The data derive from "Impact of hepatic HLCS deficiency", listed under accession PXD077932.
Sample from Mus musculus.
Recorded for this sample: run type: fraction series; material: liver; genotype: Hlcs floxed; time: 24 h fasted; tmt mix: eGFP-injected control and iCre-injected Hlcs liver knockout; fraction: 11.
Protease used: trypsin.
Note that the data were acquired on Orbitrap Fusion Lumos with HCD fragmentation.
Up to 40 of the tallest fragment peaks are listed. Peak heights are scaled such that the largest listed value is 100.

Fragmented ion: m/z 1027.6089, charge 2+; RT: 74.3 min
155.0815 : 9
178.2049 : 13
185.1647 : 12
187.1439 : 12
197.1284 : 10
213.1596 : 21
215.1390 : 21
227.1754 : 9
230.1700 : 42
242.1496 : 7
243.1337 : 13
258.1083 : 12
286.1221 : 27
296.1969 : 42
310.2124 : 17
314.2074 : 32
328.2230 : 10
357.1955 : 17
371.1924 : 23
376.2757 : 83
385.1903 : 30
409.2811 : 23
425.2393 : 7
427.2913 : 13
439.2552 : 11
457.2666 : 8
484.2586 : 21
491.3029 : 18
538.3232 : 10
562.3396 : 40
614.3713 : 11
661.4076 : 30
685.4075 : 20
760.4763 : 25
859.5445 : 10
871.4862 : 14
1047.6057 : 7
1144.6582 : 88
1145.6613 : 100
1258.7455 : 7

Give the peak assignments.
376.2757: y1 +K(+229.16)
491.3029: y2 +D
562.3396: y3 +A
661.4076: y4 +V
760.4763: y5 +V
859.5445: y6 +V
1047.6057: y8 +GM
1144.6582: y9 +P
213.1596: b2 +VL
314.2074: b3 +T
427.2913: b4 +I
296.1969: b3-H2O
409.2811: b4-H2O
185.1647: a2
155.0815: PG internal
187.1439: LT-CO internal
197.1284: LT-H2O internal
215.1390: LT internal
227.1754: IL internal
242.1496: QI internal
243.1337: LE internal
258.1083: EQ internal
286.1221: PGM internal
310.2124: LTI-H2O internal
328.2230: LTI internal
371.1924: LEQ internal
385.1903: PGMV internal
457.2666: TILE internal
484.2586: PGMVV internal
230.1700: tag ion
1145.6613: y9 13C

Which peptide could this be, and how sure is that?
1) VLTILEQIPGMVVVADK(+229.16) [0.99]